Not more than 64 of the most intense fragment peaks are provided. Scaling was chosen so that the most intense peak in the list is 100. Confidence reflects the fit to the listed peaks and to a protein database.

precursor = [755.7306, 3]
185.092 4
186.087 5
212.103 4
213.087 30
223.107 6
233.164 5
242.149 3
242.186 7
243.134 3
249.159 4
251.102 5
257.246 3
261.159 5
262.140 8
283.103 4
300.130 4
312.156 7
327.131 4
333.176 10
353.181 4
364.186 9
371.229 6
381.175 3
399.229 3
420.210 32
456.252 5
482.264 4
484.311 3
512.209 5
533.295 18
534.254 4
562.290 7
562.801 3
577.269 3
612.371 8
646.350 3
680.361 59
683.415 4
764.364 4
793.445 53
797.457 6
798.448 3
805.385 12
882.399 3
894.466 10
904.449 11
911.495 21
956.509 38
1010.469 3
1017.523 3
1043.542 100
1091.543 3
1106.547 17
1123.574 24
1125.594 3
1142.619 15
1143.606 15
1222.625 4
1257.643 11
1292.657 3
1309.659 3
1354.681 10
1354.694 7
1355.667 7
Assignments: [(262.140, "y2"), (333.176, "y3"), (420.210, "y4"), (533.295, "y5"), (680.361, "y6"), (793.445, "y7"), (956.509, "y8"), (1043.542, "y9"), (1142.619, "y10"), (1257.643, "y11"), (1354.694, "y12"), (242.186, "b2"), (371.229, "b3"), (484.311, "b4"), (612.371, "b5"), (683.415, "b6"), (797.457, "b7"), (399.229, "b7²⁺"), (911.495, "b8"), (456.252, "b8²⁺"), (1123.574, "b10"), (562.290, "b10²⁺"), (1309.659, "b12"), (1125.594, "y10-NH3"), (562.801, "y10-H2O²⁺"), (894.466, "b8-NH3"), (1106.547, "b10-NH3"), (1292.657, "b12-NH3"), (185.092, "int PD-CO"), (186.087, "int AN"), (212.103, "int NP"), (213.087, "int PD"), (223.107, "int SY-CO"), (233.164, "int LF-CO"), (242.149, "int LQ"), (243.134, "int EL"), (251.102, "int SY"), (261.159, "int LF"), (300.130, "int ANN"), (312.156, "int PDV"), (327.131, "int NPD"), (364.186, "int SYL")]
Candidates:
#1 LKELQANNPDVSYLFLSADK | 99%
Formula: C102H161N25O33; Mass error: +0.5 ppm; Explained intensity: 83%; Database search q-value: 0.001

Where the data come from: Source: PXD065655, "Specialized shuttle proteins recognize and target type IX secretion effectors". Organism: Flavobacterium johnsoniae. Experimental condition: strain: CJ1827 (streptomycin-resistant derivative of ATCC 17061); material: cell lysate; medium: Casitone Yeast Extract (CYE); extract: anti-GFP co-immunoprecipitation after DSSO cross-linking. The digesting enzyme was trypsin. Acquisition instrument: Q Exactive Plus. Fragment m/z values are singly charged equivalents where a charge could be assigned, and as recorded otherwise.